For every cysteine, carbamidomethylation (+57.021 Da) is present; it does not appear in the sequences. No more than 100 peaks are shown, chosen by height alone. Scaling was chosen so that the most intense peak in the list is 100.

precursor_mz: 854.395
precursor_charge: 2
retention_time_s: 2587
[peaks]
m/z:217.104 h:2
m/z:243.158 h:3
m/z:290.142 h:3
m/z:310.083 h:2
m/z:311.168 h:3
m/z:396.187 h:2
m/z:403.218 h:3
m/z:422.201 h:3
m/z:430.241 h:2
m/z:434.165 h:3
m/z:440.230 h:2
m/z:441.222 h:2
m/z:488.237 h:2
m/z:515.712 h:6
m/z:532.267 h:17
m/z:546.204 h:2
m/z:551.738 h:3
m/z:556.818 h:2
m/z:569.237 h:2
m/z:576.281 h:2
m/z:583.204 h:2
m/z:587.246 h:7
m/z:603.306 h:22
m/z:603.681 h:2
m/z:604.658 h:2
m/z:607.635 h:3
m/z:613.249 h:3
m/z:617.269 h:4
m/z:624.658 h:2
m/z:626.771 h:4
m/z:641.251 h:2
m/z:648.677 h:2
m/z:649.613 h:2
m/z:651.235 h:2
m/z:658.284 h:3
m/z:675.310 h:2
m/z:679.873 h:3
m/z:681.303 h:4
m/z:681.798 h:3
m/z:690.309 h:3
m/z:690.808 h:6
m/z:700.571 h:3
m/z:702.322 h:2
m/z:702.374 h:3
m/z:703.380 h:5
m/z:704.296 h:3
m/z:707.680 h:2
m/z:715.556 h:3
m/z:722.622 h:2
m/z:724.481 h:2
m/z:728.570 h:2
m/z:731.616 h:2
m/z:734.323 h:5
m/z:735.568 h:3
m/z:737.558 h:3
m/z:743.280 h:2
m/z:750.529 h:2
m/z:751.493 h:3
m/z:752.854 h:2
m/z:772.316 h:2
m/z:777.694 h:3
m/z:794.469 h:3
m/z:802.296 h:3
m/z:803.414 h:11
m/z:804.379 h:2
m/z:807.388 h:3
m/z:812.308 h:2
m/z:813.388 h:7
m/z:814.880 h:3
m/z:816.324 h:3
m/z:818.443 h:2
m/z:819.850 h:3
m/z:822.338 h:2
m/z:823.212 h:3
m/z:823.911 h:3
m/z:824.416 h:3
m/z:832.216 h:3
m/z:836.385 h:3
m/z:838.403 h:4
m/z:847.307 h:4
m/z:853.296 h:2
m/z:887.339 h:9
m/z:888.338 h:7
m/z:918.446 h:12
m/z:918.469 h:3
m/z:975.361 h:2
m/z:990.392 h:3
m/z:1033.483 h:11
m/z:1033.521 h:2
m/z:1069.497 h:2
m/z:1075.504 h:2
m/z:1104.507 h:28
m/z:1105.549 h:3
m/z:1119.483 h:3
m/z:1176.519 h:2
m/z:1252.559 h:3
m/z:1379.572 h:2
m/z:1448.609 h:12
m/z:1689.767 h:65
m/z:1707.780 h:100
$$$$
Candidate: QISQM[Oxidation]ADDTVAELDR
Certainty: very strong, 99%
Also possible: none
Formula: C68H114N20O29S
Theoretical neutral mass: 1706.7781 Da
Taxon: Bos taurus
Neutral mass: 1706.775 Da
Stretches of unproven order: Q1-S3, Q4-M5, E12-L13, D14-R15
Ion assignments: y(2) = 290.142, b(3)-H2O = 311.168, int. SQM[Oxidation]A = 434.165, y(4) = 532.267, b(5)-NH3 = 587.246, y(5) = 603.306, y(11)-H2O^2 = 617.269, b(6)-NH3 = 658.284, b(6) = 675.310, y(12)-H2O^2 = 681.303, y(12)^2 = 690.309, y(6) = 702.374, b(7)-H2O = 772.316, y(7) = 803.414, b(8)-H2O = 887.339, b(8)-H2O isotope = 888.338, y(8) = 918.446, y(9) = 1033.483, y(10) = 1104.507, b(11) = 1176.519, y(13)-H2O = 1448.609, parent = 1707.780

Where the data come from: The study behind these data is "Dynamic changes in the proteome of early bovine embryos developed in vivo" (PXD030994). Taxonomy: Bos taurus. The protein sample was treated with trypsin for digestion. Which instrument? timsTOF Pro.